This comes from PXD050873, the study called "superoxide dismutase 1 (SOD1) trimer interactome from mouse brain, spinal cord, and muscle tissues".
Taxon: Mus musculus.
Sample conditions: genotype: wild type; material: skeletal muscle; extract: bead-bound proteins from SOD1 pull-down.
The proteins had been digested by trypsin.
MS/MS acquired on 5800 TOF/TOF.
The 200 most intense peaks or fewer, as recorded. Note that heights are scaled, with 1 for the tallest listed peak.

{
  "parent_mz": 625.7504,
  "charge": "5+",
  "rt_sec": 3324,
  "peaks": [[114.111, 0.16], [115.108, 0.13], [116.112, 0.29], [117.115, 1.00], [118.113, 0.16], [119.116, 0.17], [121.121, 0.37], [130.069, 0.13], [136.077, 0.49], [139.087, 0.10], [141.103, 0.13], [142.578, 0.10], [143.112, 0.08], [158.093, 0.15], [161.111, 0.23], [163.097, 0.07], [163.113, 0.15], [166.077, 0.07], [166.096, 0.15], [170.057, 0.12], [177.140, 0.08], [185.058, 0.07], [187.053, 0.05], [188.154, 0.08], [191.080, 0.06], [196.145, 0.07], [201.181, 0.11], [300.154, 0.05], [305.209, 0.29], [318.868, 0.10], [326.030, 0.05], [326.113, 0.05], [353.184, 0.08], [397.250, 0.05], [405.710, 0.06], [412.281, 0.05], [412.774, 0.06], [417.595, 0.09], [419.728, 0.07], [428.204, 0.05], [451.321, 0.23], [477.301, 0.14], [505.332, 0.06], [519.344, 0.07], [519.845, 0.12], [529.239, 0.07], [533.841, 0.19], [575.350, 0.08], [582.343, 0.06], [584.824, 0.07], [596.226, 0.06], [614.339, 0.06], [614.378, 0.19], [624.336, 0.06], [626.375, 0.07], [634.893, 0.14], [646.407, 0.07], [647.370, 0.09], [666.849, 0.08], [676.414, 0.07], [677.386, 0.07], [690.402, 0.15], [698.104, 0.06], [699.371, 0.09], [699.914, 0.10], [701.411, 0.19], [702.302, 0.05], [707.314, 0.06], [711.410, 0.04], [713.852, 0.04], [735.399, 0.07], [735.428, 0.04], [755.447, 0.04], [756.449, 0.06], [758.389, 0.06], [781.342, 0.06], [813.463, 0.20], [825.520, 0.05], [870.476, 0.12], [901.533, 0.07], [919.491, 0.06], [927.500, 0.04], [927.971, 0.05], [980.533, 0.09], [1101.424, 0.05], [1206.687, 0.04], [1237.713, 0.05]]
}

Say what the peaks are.
451.321 y1 +K[+304.2054] | 614.378 y2 +Y | 701.411 y3 +S | 901.533 y5 +IS | 412.774 b2 2+ +[+304.2054]-SK[+304.2054] | 477.301 b3 2+ +E | 533.841 b4 2+ +L | 634.893 b6 2+ +TT | 813.463 b9 2+ +EID | 870.476 b10 2+ +N | 927.500 b11 2+ +N | 575.350 b5-H2O 2+ | 690.402 b7-H2O 2+ | 136.077 imm Y | 114.111 reporter | 115.108 reporter | 116.112 reporter | 117.115 reporter | 118.113 reporter | 119.116 reporter | 121.121 reporter

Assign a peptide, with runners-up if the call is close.
[+304.2054]-SK[+304.2054]ELTTEIDNNIEQISSYK[+304.2054]
How sure: 99%
Next best: none

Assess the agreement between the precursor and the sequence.
The calculated m/z is 625.7486, so the error is +2.8 ppm.

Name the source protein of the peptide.
Keratin, type I cytoskeletal 10 (KRT10, P13645, Homo sapiens), residues 344 to 362.

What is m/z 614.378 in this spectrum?
Assignment for m/z 614.378: y2, i.e. the last 2 residues (YK), charge 1+.